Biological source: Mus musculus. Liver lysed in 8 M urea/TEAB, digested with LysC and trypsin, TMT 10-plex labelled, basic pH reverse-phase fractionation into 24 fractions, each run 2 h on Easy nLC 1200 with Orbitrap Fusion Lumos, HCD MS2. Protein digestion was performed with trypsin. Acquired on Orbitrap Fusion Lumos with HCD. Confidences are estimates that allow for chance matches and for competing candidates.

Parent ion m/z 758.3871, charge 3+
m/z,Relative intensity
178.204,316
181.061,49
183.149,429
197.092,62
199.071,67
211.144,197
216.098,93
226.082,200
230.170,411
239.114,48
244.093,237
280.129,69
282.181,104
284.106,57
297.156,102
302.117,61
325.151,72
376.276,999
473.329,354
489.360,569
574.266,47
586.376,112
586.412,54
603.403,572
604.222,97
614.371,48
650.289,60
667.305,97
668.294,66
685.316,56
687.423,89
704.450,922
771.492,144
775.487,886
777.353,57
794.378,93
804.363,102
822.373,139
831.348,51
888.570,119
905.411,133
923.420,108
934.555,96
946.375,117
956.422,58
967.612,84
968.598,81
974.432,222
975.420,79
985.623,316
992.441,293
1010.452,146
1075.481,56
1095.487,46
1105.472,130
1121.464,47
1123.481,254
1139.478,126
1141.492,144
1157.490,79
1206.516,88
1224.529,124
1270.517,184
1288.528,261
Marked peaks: 376.28 -> y1 | 489.36 -> y2 | 603.40 -> y3 | 704.45 -> y4 | 775.49 -> y5 | 888.57 -> y6 | 985.62 -> y7 | 244.09 -> b2 | 685.32 -> b6 | 822.37 -> b7 | 923.42 -> b8 | 1010.45 -> b9 | 1141.49 -> b10 | 1288.53 -> b11 | 586.38 -> y3-NH3 | 687.42 -> y4-NH3 | 967.61 -> y7-H2O | 968.60 -> y7-NH3 | 226.08 -> b2-H2O | 325.15 -> b3-H2O | 667.31 -> b6-H2O | 668.29 -> b6-NH3 | 804.36 -> b7-H2O | 905.41 -> b8-H2O | 992.44 -> b9-H2O | 1123.48 -> b10-H2O | 1224.53 -> b11-CH4SO | 1270.52 -> b11-H2O | 216.10 -> a2 | 794.38 -> a7 | 183.15 -> int(PL-CO) | 211.14 -> int(PL) | 239.11 -> int(HT) | 282.18 -> int(PLA) | 230.17 -> whole tag
Likeliest peptide: ENVDNLHTSMM(+15.99)PLATNLK(+229.16)
Conf.: moderate, 80%
Runners-up: ENVDNLHTSM(+15.99)MPLATNLK(+229.16) (very weak, 20%)
Protein: Apolipoprotein A-IV (Apoa4, P06728); Species: Mus musculus